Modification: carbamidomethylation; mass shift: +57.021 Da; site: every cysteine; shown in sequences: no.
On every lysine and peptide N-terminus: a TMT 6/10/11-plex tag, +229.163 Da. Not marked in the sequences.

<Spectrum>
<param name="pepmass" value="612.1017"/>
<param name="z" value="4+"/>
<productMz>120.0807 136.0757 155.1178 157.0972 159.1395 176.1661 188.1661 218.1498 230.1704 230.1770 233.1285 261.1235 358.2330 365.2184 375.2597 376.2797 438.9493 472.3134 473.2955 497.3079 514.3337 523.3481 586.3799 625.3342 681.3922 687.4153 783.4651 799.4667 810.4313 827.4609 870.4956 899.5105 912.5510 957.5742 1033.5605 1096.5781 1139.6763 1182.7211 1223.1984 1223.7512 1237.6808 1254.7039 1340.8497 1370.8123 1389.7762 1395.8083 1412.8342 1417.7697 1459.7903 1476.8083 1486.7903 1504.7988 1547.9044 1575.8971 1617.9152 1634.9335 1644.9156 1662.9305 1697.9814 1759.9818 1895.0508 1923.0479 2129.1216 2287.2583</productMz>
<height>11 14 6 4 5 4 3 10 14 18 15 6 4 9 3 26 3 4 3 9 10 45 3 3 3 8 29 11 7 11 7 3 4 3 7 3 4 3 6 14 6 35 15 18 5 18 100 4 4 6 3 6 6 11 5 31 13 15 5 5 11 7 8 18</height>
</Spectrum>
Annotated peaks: 376.2797 (y1), 523.3481 (y2), 783.4651 (y4), 870.4956 (y5), 1033.5605 (y6), 358.2330 (b1), 514.3337 (b2), 827.4609 (b5), 1412.8342 (b8), 1575.8971 (b9), 1662.9305 (b10), 1759.9818 (b11), 1923.0479 (b12), 497.3079 (b2-NH3), 681.3922 (b4-NH3), 810.4313 (b5-NH3), 1395.8083 (b8-NH3), 1644.9156 (b10-H2O), 799.4667 (a5), 1547.9044 (a9), 1634.9335 (a10), 1895.0508 (a12), 1223.1984 (parent++), 233.1285 (int(PY-CO)), 261.1235 (int(PY)), 473.2955 (int(KD)), 586.3799 (int(IKD)), 899.5105 (int(PSEIKD)), 120.0807 (F immonium), 136.0757 (Y immonium), 230.1704 (cleaved tag)
Likeliest peptide: QRPSEIKDYSPYFK
Conf.: 99%
Other contenders: none found
Chemical formula: C105[13C]12H180N23[15N]3O30
Intensity explained: 65%
Backbone bonds with an ion: 9 of 13
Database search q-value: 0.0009
Protein: Keratin, type I cytoskeletal 16 (KRT16, P08779)
Location: 156-169
Species: Homo sapiens
Precursor neutral mass: 2444.378 Da
Stretches of unproven order: P3-E5, I6-D8

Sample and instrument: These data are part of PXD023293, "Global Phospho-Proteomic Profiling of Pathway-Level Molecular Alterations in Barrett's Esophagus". Taxon: Homo sapiens. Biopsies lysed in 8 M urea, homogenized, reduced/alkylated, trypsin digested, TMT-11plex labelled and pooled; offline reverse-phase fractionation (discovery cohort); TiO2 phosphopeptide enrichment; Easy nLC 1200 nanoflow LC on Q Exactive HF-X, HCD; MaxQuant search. Sample conditions: material: esophageal biopsy; multiplexed: Barrett's esophagus, paired adjacent normal and non-Barrett's control biopsies. Proteolysis was carried out with trypsin. The instrument in this experiment was Q Exactive HF-X. Processing: isotope clusters collapsed and converted to charge 1; other peaks left as measured.